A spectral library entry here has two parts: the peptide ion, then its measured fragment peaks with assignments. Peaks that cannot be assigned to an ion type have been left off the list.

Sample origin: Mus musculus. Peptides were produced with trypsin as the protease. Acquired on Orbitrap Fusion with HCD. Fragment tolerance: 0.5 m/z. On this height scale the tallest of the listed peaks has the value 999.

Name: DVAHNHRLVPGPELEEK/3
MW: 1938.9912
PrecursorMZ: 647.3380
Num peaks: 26
129.05 716 y1-H2O
147.07 293 y1
187.09 999 a2
215.06 380 b2
258.15 377 a3
276.08 347 y2
387.23 193 y3-H2O
449.94 380 y8(2+)
472.22 542 b8(2+)
521.68 491 b9(2+)
552.39 383 y14(3+)
576.24 713 y15(3+)
609.11 191 y16(3+)
702.86 353 y12(2+) or b13-H2O(2+)
712.04 520 b13(2+)
759.58 609 y13(2+)
768.63 263 b14(2+)
828.24 501 y14(2+)
833.34 612 b15(2+)
863.65 612 y15(2+)
898.46 962 y8
899.43 472 y8 isotope
1042.55 306 b9
1043.62 238 b9 isotope
1093.60 83 y10-NH3
1121.65 49 b10-H2O
Estimated confidence: 0.99

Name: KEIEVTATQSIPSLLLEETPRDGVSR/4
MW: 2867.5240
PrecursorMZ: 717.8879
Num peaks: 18
175.05 25 y1
244.14 29 y2-H2O
418.31 37 y4
544.29 31 b10(2+)
557.14 103 y15(3+)
573.43 37 y10(2+)
599.33 45 b5
629.95 57 y11(2+)
686.54 46 y12(2+)
700.34 29 b6
743.14 34 y13(2+)
771.36 55 b7
835.09 999 y15(2+)
891.57 32 y16(2+)
1069.47 80 b10-H2O
1070.65 29 b10-H2O isotope
1087.55 49 b10
1088.45 22 b10 isotope
Estimated confidence: 0.99